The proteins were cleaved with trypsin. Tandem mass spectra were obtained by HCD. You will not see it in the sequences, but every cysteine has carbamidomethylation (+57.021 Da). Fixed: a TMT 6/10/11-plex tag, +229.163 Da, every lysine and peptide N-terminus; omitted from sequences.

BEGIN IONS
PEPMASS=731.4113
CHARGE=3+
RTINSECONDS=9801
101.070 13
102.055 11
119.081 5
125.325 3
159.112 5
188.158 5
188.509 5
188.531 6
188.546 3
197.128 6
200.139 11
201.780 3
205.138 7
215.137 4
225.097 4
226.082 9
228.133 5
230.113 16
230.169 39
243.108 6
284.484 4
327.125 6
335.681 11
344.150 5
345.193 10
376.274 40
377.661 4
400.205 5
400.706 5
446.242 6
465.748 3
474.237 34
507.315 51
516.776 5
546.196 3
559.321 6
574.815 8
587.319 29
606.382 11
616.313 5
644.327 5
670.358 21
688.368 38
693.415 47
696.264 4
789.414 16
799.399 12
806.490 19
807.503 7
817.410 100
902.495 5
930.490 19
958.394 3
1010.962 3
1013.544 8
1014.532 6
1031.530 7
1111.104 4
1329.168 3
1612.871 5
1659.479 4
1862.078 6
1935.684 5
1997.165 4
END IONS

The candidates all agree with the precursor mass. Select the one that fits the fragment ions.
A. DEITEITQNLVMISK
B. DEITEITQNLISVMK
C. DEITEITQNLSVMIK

Candidate B: DEITEITQNLISVMK.

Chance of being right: 99%
Annotation: [(101.070, "Q immonium"), (102.055, "E immonium"), (197.128, "internal IT-H2O"), (200.139, "internal NL-CO"), (215.137, "internal IT"), (228.133, "internal NL"), (230.113, "internal TQ"), (230.169, "tag ion"), (243.108, "internal QN"), (344.150, "internal TQN"), (345.193, "b1"), (376.274, "y1"), (446.242, "a2"), (474.237, "b2"), (507.315, "y2"), (559.321, "a3"), (587.319, "b3"), (606.382, "y3"), (670.358, "b4-H2O"), (688.368, "b4"), (693.415, "y4"), (789.414, "a5"), (799.399, "b5-H2O"), (806.490, "y5"), (807.503, "y5 13C"), (817.410, "b5"), (902.495, "a6"), (930.490, "b6"), (1013.544, "b7-H2O"), (1014.532, "b7-H2O 13C"), (1031.530, "b7")]